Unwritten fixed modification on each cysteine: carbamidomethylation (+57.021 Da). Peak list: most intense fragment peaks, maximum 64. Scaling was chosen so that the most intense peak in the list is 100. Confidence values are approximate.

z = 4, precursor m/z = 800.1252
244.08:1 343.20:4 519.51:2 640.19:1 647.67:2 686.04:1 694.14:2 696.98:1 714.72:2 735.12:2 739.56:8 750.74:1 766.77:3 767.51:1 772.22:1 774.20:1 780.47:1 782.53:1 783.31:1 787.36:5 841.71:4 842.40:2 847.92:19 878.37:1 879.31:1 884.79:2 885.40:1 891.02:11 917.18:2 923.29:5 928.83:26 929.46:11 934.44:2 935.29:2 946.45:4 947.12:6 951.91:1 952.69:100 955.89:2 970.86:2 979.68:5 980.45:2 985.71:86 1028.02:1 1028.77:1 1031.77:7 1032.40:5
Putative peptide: NEVAN[Deamidated]EENNQDALQKLFSDIATRYEER, outside chance; else NEVANEENNQDALQKLFSDIATRYEER isolated at M+1, outside chance; else NEVANEEN[Deamidated]NQDALQKLFSDIATRYEER, outside chance; else NEVANEENNQ[Deamidated]DALQKLFSDIATRYEER, outside chance
What each peak is for the first candidate:
519.51  y8^2
928.83  y23^3
952.69  y24^3
985.71  y25^3
343.20  b3
787.36  b7

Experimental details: Taxonomy: Bacillus subtilis subsp. subtilis str. 168. Conditions of this sample: strain: 168 trp+; material: cells (intracellular proteins); extract: Arg-C digest; method: LTQ Orbitrap Elite, CID. Fragmentation mode: CID. MS2 resolution: low (0.5 m/z tolerance).